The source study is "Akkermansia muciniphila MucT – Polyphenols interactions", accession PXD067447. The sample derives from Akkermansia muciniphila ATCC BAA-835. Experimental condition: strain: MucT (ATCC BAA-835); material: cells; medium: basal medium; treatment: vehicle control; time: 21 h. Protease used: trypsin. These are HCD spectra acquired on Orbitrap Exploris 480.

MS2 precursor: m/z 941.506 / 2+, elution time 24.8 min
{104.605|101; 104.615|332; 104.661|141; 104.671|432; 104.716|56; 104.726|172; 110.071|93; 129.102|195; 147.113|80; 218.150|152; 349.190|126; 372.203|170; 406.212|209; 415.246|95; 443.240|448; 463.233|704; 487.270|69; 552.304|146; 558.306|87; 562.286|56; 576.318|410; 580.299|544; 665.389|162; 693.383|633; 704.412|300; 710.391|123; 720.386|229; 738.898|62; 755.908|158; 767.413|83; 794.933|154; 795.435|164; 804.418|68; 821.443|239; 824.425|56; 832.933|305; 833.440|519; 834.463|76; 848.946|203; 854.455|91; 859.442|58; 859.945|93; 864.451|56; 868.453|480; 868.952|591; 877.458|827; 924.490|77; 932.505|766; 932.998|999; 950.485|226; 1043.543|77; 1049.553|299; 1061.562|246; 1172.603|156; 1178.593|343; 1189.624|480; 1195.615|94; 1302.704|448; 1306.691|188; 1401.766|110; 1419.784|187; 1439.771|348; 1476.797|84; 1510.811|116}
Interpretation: KGWAHLQEVEKLGGMAK (0.99)
Modifications: none
Calculated monoisotopic mass: 1880.9931 Da
Bonds covered: 16 of 16
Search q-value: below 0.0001
Organism: Akkermansia muciniphila
Precursor neutral mass: 1880.997 Da
Fragment ions: 147.113: y1, 218.150: y2, 349.190: y3, 406.212: y4, 463.233: y5, 576.318: y6, 704.412: y7, 1061.562: y10, 1189.624: y11, 1302.704: y12, 1439.771: y13, 720.386: y13 2+, 1510.811: y14, 755.908: y14 2+, 848.946: y15 2+, 877.458: y16 2+, 372.203: b3, 443.240: b4, 580.299: b5, 693.383: b6, 821.443: b7, 950.485: b8, 1049.553: b9, 1178.593: b10, 1306.691: b11, 1419.784: b12, 710.391: b12 2+, 1476.797: b13, 738.898: b13 2+, 767.413: b14 2+, 832.933: b15 2+, 868.453: b16 2+, 129.102: y1-H2O, 1172.603: y11-NH3, 562.286: b5-H2O, 804.418: b7-NH3, 1401.766: b12-H2O, 824.425: b15-NH3 2+, 859.442: b16-H2O 2+, 859.945: b16-NH3 2+, 415.246: a4, 552.304: a5, 665.389: a6, 932.998: prec-NH3 2+, 110.071: imm. H, 833.440: b15 2+ isotope, 868.952: b16 2+ isotope